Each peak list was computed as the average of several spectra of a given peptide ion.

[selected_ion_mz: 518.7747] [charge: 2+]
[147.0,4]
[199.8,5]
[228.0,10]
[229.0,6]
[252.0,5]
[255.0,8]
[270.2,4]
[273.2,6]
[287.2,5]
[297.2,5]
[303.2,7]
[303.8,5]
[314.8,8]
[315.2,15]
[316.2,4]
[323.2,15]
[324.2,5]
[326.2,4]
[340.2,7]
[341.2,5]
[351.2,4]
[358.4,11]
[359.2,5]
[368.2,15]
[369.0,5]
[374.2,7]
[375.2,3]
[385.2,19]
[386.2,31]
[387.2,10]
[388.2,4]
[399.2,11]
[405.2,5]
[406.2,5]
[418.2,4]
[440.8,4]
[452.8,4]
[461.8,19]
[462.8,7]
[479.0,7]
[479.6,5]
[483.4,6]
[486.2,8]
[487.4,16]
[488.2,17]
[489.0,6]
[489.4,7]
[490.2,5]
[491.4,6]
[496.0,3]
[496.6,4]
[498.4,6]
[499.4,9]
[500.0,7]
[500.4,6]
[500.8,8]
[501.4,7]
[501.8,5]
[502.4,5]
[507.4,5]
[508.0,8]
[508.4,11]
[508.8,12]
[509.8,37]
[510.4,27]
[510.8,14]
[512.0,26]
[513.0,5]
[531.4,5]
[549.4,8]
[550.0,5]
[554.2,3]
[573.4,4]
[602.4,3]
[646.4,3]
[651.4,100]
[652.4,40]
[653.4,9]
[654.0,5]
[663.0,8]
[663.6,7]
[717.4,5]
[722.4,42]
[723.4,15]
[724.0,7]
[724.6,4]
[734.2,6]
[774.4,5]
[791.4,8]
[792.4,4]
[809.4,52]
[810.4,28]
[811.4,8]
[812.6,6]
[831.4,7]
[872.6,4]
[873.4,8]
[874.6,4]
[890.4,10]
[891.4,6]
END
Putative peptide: GGISAYNAGVK (confidence 99%)
Theoretical neutral mass: 1035.5349 Da
Explained intensity: 49%
Bond coverage: 8 of 10
Order not fixed by the main ion series: G9-V10
Assigned peaks:
| m/z | ion |
|---|---|
| 303.2 | y3 |
| 374.2 | y4 |
| 488.2 | y5 |
| 651.4 | y6 |
| 722.4 | y7 |
| 809.4 | y8 |
| 461.8 | y9++ |
| 228.0 | b3 |
| 315.2 | b4 |
| 386.2 | b5 |
| 549.4 | b6 |
| 890.4 | b10 |
| 297.2 | b4-H2O |
| 368.2 | b5-H2O |
| 717.4 | b8-NH3 |
| 774.4 | b9-NH3 |
| 873.4 | b10-NH3 |
| 287.2 | a4 |
| 509.8 | prec-H2O++ |
| 387.2 | b5 isotope |
| 652.4 | y6 isotope |
| 723.4 | y7 isotope |
| 810.4 | y8 isotope |
| 874.6 | b10-NH3 isotope |
| 891.4 | b10 isotope |

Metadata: The sample analysed here came from Danio rerio. The fragments were produced by CID. Fragment m/z values are accurate only to about 0.5.